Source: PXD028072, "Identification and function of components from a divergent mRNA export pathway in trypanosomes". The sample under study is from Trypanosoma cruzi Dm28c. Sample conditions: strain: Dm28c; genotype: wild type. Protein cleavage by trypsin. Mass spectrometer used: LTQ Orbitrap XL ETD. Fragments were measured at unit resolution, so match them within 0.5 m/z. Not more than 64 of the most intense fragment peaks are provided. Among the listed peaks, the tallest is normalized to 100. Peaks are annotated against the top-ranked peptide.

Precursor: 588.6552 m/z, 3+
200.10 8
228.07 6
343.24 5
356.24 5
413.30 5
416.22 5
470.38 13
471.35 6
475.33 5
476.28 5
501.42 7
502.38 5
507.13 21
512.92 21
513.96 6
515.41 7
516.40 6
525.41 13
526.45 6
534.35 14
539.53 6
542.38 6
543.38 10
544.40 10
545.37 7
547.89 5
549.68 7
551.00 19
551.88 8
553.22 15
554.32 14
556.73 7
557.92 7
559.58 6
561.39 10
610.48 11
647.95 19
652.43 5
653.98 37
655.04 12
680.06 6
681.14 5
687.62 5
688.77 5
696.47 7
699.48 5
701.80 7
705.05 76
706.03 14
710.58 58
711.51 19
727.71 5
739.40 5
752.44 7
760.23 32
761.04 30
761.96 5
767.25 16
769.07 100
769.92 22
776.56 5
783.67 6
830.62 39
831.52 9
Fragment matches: y14^2+ 769.07 | y13^2+ 705.05 | b13^2+ 710.58 | y15^3+ 551.00 | y12^2+ 647.95 | b14^2+ 767.25 | y10^2+ 534.35 | y10-18^2+ 525.41 | y9^2+ or b4 470.38 | a2 200.10 | y5 515.41 | b2 228.07 | y7 739.40 | y6 652.43 | y4 416.22 | b3 356.24
Sequences that fit:
1. NLQNNLQSLSHVALGR, near certain
Modifications: none; Molecular formula: C74H126N26O24; Monoisotopic mass: 1762.9438 Da; Mass error: -0.0 ppm; Intensity explained: 42%; Bonds covered: 11 of 15; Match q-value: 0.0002; Species: Trypanosoma cruzi; Precursor neutral mass: 1762.944 Da